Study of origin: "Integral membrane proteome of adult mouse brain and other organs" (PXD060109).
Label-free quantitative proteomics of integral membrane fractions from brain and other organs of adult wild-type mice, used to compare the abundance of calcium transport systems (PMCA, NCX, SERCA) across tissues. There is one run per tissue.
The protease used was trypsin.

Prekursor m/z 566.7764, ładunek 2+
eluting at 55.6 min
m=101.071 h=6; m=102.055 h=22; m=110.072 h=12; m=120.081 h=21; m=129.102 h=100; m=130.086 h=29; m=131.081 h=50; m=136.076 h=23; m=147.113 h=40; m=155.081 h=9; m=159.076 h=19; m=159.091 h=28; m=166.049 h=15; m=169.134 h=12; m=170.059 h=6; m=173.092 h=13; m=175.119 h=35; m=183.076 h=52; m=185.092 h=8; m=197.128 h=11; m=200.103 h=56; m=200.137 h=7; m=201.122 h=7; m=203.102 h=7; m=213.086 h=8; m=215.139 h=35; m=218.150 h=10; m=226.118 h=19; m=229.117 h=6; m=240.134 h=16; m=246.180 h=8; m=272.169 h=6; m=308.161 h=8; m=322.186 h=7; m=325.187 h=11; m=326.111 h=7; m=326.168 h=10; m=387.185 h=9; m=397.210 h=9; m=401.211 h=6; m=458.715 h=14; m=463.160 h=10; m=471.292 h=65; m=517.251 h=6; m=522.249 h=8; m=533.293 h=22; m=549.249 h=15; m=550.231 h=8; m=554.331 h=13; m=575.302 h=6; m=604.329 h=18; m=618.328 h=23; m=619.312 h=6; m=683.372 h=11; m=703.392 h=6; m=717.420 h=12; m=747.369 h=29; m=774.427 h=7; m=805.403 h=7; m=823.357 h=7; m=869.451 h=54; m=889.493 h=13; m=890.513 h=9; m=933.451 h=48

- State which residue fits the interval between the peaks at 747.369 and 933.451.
  Gap of 186.082 observed, consistent with residue mass 186.079 for tryptophan (W).

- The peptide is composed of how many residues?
  It contains 9 residues.

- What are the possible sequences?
  AQWEM(+15.99)PQVK (0.99)

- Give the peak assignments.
  101.07	imm(Q)
102.06	imm(E)
129.10	y1-H2O+
130.09	y1-NH3+
147.11	y1+
159.09	imm(W)
183.08	b2-NH3+
200.10	b2+
246.18	y2+
325.19	PQV internal
458.72	y7-NH3++
471.29	y4+
522.25	y8-H2O++
554.33	y5-CH4SO+
618.33	y5+
683.37	y6-CH4SO+
747.37	y6+
869.45	y7-CH4SO+
933.45	y7+